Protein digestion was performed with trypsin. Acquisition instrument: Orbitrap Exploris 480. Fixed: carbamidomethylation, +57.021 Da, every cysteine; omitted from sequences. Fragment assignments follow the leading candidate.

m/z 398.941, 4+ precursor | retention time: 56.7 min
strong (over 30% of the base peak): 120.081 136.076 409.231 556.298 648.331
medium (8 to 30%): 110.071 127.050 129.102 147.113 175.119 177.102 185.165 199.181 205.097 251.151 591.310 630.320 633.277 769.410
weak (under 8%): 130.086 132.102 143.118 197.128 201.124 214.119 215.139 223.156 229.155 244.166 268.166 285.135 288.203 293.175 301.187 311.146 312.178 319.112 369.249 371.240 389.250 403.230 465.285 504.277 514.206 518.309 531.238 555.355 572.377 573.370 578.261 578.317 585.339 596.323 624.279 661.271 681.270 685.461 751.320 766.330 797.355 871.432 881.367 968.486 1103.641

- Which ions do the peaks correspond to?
  175.12 (y1), 312.18 (y2), 409.23 (y3), 556.30 (y4), 769.41 (y7), 514.21 (b5), 661.27 (b6), 633.28 (a6), 177.10 (internal-GF-CO), 205.10 (internal-GF), 214.12 (internal-GGV), 285.14 (internal-FH), 110.07 (Imm-H), 120.08 (Imm-F), 136.08 (Imm-Y)

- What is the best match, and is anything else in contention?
  GDFHGFYGGVFPHR (confidence 0.99)

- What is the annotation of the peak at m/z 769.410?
  m/z 769.410 is y7: the last 7 residues (GGVFPHR), charge 1+.

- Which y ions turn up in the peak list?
  y1, y2, y3, y4 and y7.

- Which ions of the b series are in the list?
  b5 and b6.